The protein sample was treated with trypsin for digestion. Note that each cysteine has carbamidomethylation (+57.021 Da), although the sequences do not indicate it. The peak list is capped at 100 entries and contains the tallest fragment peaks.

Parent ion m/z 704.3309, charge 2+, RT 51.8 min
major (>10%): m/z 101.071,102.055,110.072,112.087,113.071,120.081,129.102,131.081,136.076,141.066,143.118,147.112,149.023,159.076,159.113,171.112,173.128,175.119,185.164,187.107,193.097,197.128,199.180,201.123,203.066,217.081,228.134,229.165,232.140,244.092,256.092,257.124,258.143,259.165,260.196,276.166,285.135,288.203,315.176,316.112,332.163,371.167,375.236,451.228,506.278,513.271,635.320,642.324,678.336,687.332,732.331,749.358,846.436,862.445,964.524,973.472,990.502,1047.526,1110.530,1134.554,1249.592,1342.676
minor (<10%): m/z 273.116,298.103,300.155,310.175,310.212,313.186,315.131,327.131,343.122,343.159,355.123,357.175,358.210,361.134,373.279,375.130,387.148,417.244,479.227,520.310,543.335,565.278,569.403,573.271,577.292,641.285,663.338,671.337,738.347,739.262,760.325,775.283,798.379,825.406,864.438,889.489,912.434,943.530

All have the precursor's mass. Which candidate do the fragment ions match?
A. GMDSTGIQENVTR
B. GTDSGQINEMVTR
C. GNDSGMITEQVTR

B, which is GTDSGQINEMVTR. For the b and y ions, the match counts are 3 for A, 13 for B and 3 for C.

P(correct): 0.99
Ion assignments: 749.358 (y6), 862.445 (y7), 175.119 (y1), 1047.526 (y9), 141.066 (b2-18), 1134.554 (y10), 506.278 (y4), 159.076 (b2), 101.071 (immonium Q), 276.166 (y2), 131.081 (a2), 256.092 (b3-18), 635.320 (y5), 990.502 (y8), 375.236 (y3), 332.163 (internal-MVT), 1249.592 (y11), 102.055 (immonium E), 112.087 (immonium R-17), 973.472 (y8-17), 732.331 (y6-17), 375.130 (internal-NEM), 357.175 (internal-INE), 343.122 (b4-18), 361.134 (b4), 641.285 (b7-18), 358.210 (y3-17)